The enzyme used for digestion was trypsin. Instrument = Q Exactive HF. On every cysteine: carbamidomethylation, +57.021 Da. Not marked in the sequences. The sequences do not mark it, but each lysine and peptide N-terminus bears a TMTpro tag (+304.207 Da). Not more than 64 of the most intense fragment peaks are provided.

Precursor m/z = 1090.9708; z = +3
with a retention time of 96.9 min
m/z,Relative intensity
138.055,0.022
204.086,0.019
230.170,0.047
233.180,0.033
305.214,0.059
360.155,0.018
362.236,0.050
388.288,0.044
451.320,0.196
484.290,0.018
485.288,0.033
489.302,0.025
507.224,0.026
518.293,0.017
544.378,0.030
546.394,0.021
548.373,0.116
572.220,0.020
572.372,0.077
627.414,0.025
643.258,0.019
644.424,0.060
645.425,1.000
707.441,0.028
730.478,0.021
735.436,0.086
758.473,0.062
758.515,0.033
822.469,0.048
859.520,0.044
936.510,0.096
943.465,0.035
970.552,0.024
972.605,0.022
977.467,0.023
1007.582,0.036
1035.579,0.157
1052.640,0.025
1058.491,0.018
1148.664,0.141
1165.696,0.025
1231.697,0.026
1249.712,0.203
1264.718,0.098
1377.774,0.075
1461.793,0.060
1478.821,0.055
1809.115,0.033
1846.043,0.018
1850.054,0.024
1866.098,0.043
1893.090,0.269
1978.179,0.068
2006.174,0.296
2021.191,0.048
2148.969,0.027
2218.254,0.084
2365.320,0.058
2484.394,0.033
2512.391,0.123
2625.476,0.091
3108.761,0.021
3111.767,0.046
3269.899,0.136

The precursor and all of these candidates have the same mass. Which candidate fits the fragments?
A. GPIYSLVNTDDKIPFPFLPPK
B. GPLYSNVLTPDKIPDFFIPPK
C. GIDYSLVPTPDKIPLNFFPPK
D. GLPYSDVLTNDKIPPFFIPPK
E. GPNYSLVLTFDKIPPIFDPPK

Candidate B.

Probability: 99%
Interpreted peaks:
y1	451.32
y2	548.37
y3	645.43
y4	758.52
y6	1052.64
y8	1264.72
b1	362.24
b3	572.37
b4	735.44
b5	822.47
b6	936.51
b7	1035.58
b8	1148.66
b9	1249.71
b11	1461.79
y3-H2O	627.41
b9-H2O	1231.70
a3	544.38
a4	707.44
a7	1007.58
int(PDF)	360.16
int(PDFF)	507.22
int(KI)	546.39
int(PDKI)	758.47
int(PDKIPD)	970.55
whole tag	305.21